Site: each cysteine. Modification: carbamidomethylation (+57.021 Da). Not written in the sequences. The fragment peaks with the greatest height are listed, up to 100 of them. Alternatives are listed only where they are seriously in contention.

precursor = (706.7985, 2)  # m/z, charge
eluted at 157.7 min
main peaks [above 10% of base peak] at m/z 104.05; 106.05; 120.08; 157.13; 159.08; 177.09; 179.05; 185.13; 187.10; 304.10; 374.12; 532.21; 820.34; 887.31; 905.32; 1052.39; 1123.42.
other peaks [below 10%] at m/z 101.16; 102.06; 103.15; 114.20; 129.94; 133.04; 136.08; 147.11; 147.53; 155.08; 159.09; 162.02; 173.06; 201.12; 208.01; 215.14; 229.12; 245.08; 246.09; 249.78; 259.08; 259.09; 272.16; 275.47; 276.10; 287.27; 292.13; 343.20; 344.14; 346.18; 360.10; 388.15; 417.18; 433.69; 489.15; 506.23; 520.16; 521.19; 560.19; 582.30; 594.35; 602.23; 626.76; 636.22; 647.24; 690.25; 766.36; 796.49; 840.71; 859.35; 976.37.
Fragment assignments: 102.06 imm E; 104.05 imm M; 106.05 y1; 120.08 imm F; 157.13 int(AL-CO); 159.08 y2-H2O; 173.06 b2; 177.09 y2; 185.13 int(AL); 201.12 int(LD-CO); 229.12 int(LD); 245.08 int(DE); 259.09 int(EE); 272.16 y3-H2O; 276.10 a3; 304.10 b3; 343.20 y4-H2O; 344.14 int(LDD); 360.10 int(DDE); 374.12 int(DEE); 417.18 b4; 489.15 int(DDEE); 521.19 int(DEEF); 532.21 b5; 647.24 b6; 766.36 y7; 887.31 b8-H2O; 905.32 b8; 1052.39 b9; 1123.42 b10
Candidate: DGMLDDEEFALAS [secure]
Theoretical neutral mass: 1411.5813 Da
Explained intensity: 73%
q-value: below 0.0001
Protein: EH domain-containing protein 2 (EHD2, Q9NZN4)
Position in protein: 498-510
Peptide ends: one end was not made by the enzyme

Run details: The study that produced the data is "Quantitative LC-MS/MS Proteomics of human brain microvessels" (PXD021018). This one is from Homo sapiens. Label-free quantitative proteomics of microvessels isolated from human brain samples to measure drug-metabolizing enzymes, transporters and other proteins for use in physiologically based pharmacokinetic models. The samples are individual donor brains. Conditions of this sample: material: brain microvessels; extract: tryptic peptides (FASP). Enzyme used for proteolysis: trypsin. Note that the data were acquired on Q Exactive HF with HCD fragmentation.